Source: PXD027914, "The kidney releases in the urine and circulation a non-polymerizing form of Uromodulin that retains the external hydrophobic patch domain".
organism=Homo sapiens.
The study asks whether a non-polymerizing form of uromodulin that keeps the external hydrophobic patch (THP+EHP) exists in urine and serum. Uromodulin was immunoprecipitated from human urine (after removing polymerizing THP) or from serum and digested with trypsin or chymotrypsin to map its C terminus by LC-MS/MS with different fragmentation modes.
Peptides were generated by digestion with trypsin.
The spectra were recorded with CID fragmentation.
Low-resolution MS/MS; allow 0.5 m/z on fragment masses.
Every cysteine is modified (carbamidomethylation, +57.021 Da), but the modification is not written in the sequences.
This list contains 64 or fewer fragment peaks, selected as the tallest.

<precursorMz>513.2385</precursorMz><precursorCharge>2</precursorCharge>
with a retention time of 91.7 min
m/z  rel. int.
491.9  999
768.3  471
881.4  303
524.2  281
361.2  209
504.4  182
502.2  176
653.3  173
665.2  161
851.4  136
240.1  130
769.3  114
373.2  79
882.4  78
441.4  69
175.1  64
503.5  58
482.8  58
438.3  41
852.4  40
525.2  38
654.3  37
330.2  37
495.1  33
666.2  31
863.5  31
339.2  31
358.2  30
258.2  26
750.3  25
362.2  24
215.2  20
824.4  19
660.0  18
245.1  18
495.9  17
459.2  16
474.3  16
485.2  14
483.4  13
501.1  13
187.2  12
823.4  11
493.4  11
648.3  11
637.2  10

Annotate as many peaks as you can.
175.1 (y1) | 361.2 (y2) | 524.2 (y3) | 653.3 (y4) | 768.3 (y5) | 881.4 (y6) | 441.4 (y6²⁺) | 258.2 (b2) | 373.2 (b3) | 502.2 (b4) | 665.2 (b5) | 851.4 (b6) | 750.3 (y5-H2O) | 863.5 (y6-H2O) | 240.1 (b2-H2O) | 504.4 (p-H2O²⁺) | 362.2 (y2 13C) | 525.2 (y3 13C) | 654.3 (y4 13C) | 666.2 (b5 13C) | 769.3 (y5 13C) | 852.4 (b6 13C) | 882.4 (y6 13C)

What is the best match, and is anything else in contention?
{"(+43.01)-TLDEYWR": 0.90}